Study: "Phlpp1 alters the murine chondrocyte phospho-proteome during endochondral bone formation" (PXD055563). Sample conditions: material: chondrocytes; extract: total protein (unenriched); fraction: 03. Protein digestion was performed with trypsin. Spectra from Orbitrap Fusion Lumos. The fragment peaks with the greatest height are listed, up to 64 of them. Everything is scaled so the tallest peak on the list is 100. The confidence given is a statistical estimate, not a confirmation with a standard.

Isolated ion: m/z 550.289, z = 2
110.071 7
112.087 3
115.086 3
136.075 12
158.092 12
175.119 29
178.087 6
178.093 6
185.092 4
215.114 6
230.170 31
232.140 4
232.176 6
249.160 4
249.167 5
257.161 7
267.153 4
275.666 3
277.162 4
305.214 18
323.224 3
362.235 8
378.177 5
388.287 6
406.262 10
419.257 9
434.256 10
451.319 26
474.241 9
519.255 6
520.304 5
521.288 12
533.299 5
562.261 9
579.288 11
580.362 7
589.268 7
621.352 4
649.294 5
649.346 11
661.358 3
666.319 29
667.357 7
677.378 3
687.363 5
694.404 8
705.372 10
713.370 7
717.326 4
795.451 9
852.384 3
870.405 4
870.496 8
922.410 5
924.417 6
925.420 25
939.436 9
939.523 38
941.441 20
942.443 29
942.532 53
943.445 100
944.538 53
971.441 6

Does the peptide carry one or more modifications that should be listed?
Yes, it bears a TMTpro tag on the N-terminus and deamidation on Q1.

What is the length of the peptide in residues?
Residue count: 7.

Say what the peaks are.
175.12 -> y1, 232.14 -> y2, 579.29 -> y5, 666.32 -> y6, 434.26 -> b1, 521.29 -> b2, 705.37 -> b4, 158.09 -> y1-17, 215.11 -> y2-17, 378.18 -> y3-17, 562.26 -> y5-17, 649.29 -> y6-17, 687.36 -> b4-18, 406.26 -> a1, 677.38 -> a4, 112.09 -> imm. R-17, 136.08 -> imm. Y, 305.21 -> tag ion

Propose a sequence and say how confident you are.
[TMTpro]-Q[Deamidated]SPSYGR, very strong

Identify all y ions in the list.
y1, y2, y5 and y6.

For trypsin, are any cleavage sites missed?
Count: 0.

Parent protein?
Hornerin (HRNR, Q86YZ3, Homo sapiens), residues 902 to 908.